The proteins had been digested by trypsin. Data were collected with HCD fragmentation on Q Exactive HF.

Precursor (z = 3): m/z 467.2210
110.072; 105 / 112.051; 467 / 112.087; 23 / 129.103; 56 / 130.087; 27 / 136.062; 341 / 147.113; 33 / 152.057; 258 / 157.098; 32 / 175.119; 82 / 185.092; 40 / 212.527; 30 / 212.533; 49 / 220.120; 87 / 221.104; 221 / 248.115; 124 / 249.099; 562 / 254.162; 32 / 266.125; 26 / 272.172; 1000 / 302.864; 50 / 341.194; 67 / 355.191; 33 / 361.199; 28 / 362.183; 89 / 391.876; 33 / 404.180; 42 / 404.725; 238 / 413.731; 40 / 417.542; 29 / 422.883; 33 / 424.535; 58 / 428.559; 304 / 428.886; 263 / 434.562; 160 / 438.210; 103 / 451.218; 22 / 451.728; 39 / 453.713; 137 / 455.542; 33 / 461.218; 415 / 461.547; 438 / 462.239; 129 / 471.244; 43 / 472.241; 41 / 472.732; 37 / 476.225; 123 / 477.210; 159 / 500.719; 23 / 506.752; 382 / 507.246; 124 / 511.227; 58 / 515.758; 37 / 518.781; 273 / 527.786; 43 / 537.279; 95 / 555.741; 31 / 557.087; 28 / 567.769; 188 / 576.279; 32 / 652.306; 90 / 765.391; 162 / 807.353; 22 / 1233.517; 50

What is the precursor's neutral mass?
1398.641 Da = 3 × (m/z − 1.00728).

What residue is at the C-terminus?
Arginine (R)

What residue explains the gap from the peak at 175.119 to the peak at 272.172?
A gap of 97.053 fits proline (P), residue mass 97.053.

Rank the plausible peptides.
QHLDVPRDS[+79.9663]PR
Certainty: very high

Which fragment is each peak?
y1 175.12 | y2 272.17 | y6 807.35 | y6 2+ 404.18 | y7 2+ 453.71 | y8 2+ 511.23 | y9 2+ 567.77 | y10 3+ 424.54 | b2 266.13 | y2-H2O 254.16 | y3-H3PO4 341.19 | y6-H3PO4 2+ 355.19 | y7-H3PO4 2+ 404.73 | y8-H3PO4 2+ 462.24 | y9-H3PO4 2+ 518.78 | b2-H2O 248.12 | b2-NH3 249.10 | b3-H2O 361.20 | b3-NH3 362.18 | b4-H2O 476.23 | b4-NH3 477.21 | b5-NH3 576.28 | b8-H2O 2+ 472.24 | b8-NH3 2+ 472.73 | b9-H3PO4 2+ 515.76 | b9-H2O 2+ 555.74 | p-H3PO4 3+ 434.56 | p-H2O 3+ 461.22 | p-NH3 3+ 461.55 | imm. H 110.07 | imm. R-NH3 112.09